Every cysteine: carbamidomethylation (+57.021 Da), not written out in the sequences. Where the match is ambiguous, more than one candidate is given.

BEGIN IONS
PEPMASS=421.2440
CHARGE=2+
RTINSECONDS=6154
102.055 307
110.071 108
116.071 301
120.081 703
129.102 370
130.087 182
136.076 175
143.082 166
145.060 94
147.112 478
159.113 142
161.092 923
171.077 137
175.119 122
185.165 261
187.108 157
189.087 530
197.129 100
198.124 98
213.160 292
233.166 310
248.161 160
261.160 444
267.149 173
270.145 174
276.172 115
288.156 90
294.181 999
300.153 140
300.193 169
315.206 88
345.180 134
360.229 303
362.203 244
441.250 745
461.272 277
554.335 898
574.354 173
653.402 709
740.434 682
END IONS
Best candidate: TSVLFFK (confidence 0.99)
Mass error: -1.3 ppm | Explained intensity: 77% | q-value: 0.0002 | From protein: MICOS complex subunit MIC10 (MIC10, Q96VH5) | Protein positions: 55-61 | Organism: Saccharomyces cerevisiae
Explained peaks:
120.081	imm(F)
129.102	y1-H2O
130.087	y1-NH3
147.112	y1
159.113	int SV-CO
161.092	a2
171.077	b2-H2O
185.165	int VL-CO
187.108	int SV
189.087	b2
213.160	int VL
233.166	int LF-CO
261.160	int LF
270.145	b3-H2O
276.172	y2-H2O
288.156	b3
294.181	y2
300.193	int SVL
360.229	int VLF
441.250	y3
554.335	y4
653.402	y5
740.434	y6

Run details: Material from Saccharomyces cerevisiae was analysed. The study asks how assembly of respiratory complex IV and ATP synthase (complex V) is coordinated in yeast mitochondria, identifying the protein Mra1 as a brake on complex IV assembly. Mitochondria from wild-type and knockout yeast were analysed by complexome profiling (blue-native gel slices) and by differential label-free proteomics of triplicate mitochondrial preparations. Protease used: trypsin. Which instrument? Orbitrap Exploris 480.